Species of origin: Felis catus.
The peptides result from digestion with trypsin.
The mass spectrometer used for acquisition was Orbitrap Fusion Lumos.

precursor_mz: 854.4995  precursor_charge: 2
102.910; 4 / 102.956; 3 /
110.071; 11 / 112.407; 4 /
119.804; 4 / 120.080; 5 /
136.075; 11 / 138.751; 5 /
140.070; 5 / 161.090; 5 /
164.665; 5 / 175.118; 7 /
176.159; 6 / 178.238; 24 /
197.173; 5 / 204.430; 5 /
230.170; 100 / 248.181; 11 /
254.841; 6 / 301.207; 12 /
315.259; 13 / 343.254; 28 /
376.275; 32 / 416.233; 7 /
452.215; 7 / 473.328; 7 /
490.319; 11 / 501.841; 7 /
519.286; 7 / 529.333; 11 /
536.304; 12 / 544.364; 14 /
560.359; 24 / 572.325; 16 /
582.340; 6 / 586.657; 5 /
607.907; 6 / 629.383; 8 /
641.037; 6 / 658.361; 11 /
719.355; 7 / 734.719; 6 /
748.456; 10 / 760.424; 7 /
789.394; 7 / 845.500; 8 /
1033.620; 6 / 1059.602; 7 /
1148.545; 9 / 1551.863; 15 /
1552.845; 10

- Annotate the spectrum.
  376.275: y(1) +K[+229.1629]
536.304: y(2) +C[+57.0215]
748.456: y(4) +VL
301.207: b(1) +[+229.1629]-A
629.383: b(4) +LSQ
760.424: b(5) +M
1059.602: b(8) +TVV
519.286: y(2)-NH3
473.328: a(3)
845.500: precursor-H2O^2
230.170: cleaved tag

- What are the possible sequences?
  [+229.1629]-ALSQMTVVLC[+57.0215]K[+229.1629]
Chance of being right: 0.99

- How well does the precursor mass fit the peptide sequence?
  Referenced to the computed m/z of 854.4987, the error is +0.9 ppm.